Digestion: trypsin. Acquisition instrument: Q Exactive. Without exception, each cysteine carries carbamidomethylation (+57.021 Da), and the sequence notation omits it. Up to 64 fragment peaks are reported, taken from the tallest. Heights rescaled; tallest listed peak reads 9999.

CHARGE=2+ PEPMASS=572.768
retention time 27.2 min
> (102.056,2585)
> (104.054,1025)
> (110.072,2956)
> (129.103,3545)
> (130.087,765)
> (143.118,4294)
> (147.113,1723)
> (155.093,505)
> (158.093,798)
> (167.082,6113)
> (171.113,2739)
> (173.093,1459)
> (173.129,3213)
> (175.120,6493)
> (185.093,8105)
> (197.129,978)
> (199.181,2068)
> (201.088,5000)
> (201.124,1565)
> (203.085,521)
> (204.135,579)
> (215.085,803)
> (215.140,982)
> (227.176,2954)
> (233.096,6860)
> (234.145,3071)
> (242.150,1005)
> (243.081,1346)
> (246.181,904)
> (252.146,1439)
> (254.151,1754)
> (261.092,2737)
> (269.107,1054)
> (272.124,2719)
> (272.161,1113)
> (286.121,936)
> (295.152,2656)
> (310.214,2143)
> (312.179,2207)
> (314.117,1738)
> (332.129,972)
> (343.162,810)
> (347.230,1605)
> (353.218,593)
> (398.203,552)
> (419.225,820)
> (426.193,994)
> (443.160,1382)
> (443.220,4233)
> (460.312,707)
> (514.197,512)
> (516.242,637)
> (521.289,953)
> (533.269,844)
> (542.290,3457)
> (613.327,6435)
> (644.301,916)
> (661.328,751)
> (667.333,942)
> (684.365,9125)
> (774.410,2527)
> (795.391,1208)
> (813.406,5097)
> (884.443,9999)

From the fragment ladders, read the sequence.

The precursor, m/z 572.768 with charge state 2+, has neutral mass 1143.521 Da.

y ladder (C-terminus first), start = water + proton (19.018):
y1 175.120: +156.102 = R
y2 312.179: +137.059 = H
y3 443.220: +131.041 = M
y4 542.290: +99.070 = V
y5 613.327: +71.037 = A
y6 684.365: +71.038 = A
y7 813.406: +129.041 = E
y8 884.443: +71.037 = A
Step from the final y ion to the whole peptide (MH+): 260.09 = possibly E + M (order not shown)

Beginning at a proton (1.007), read the b ions from the N-terminus:
b2 261.092: +260.085 = possibly E + M (order not shown)
b3 332.129: +71.037 = A

What the steps support is [gap 260.085]AEAAVMHR; they leave the rest open.

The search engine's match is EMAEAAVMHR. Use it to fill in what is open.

EM accounts for the 260.085 gap (calc. 260.083).
Calculated mass 1143.516 Da; observed 1143.521 Da.

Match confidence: 99%
Interpreted peaks: 175.120 is y1; 312.179 is y2; 443.220 is y3; 542.290 is y4; 613.327 is y5; 684.365 is y6; 813.406 is y7; 884.443 is y8; 261.092 is b2; 332.129 is b3; 158.093 is y1-NH3; 295.152 is y2-NH3; 426.193 is y3-NH3; 667.333 is y6-NH3; 795.391 is y7-H2O; 398.203 is y7-H2O^2+; 243.081 is b2-H2O; 314.117 is b3-H2O; 443.160 is b4-H2O; 514.197 is b5-H2O; 102.056 is a1; 233.096 is a2; 143.118 is int AV-CO; 171.113 is int AV; 173.093 is int AE-CO; 201.088 is int AE; 203.085 is int MA; 242.150 is int AAV; 269.107 is int MH; 272.124 is int AEA; 343.162 is int AEAA; 104.054 is immonium M; 110.072 is immonium H